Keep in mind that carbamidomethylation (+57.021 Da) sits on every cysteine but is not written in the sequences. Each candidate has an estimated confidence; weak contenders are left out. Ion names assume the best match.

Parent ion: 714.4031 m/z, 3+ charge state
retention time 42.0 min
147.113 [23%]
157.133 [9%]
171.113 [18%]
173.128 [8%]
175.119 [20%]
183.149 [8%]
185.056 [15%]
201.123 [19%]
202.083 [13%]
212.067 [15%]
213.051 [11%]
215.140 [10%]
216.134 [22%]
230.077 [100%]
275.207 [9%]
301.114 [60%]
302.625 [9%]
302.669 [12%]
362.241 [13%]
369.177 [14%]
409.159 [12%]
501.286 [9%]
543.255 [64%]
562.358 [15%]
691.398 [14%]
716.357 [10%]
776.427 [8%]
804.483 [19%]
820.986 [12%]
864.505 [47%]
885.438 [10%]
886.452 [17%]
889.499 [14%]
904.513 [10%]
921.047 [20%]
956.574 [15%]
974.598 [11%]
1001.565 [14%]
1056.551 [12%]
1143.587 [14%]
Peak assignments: 147.113 -> y1+ | 171.113 -> internal VA | 173.128 -> internal LS-CO | 201.123 -> internal LS | 202.083 -> a2+ | 212.067 -> b2-H2O+ | 213.051 -> b2-NH3+ | 216.134 -> internal SK | 230.077 -> b2+ | 275.207 -> y2+ | 301.114 -> b3+ | 362.241 -> y3+ | 562.358 -> y5+ | 691.398 -> y6+ | 804.483 -> y7+ | 820.986 -> y15++ | 864.505 -> y16++ | 921.047 -> y17++ | 956.574 -> y18++ | 974.598 -> y9+
Possible sequences: {"DNALSNSRPIVAVLESISKK": "99%"}
PTMs: none
Calculated mass: 2140.1852 Da
Precursor mass error: +1.1 ppm
Share of listed intensity explained: 62%
Bonds covered: 11 of 19
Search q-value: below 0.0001
Precursor neutral mass: 2140.187 Da
Order not shown by the fragments: D1-N2, N6-V11, A12-V13, S16-I17

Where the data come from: The material is from Echinococcus multilocularis. Vesicle tissue lysed in 8 M urea, reduced, alkylated, short SDS-PAGE, lane cut into five slices, in-gel trypsin digestion; nanoLC C18 40-min gradient on Q Exactive, data-dependent top-10 label-free acquisition. Recorded for this sample: material: metacestode vesicle tissue; method: nanoLC C18, Q Exactive, data-dependent label-free. Protease for the digest: trypsin. Fragmentation mode: HCD.